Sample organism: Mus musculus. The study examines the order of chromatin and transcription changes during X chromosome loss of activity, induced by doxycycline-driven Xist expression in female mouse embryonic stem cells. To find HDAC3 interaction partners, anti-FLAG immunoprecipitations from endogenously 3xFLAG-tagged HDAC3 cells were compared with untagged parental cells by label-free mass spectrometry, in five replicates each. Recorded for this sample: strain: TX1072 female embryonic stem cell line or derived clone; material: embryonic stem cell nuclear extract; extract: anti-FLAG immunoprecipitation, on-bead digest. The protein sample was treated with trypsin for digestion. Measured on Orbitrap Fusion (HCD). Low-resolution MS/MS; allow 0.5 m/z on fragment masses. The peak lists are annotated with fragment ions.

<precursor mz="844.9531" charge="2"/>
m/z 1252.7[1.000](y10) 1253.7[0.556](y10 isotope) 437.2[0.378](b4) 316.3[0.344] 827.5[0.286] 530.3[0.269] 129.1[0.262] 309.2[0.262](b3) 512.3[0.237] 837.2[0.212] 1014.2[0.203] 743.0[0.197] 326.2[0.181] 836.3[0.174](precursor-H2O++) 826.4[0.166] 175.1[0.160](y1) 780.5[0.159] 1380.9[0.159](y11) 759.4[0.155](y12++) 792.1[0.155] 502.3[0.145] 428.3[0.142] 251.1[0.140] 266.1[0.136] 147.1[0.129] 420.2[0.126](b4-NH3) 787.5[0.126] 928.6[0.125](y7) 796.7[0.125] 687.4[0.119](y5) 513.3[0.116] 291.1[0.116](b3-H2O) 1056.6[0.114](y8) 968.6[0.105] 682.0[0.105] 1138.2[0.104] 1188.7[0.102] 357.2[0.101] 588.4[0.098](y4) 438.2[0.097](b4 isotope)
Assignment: GNHQPVQLQVVWQR 0.99
PTMs: none | Formula: C75H117N25O20 | Calculated monoisotopic mass: 1687.8907 Da | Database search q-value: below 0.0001 | Protein match: Exosome complex component 10 (Exosc10, P56960) | Observed mass: 1687.892 Da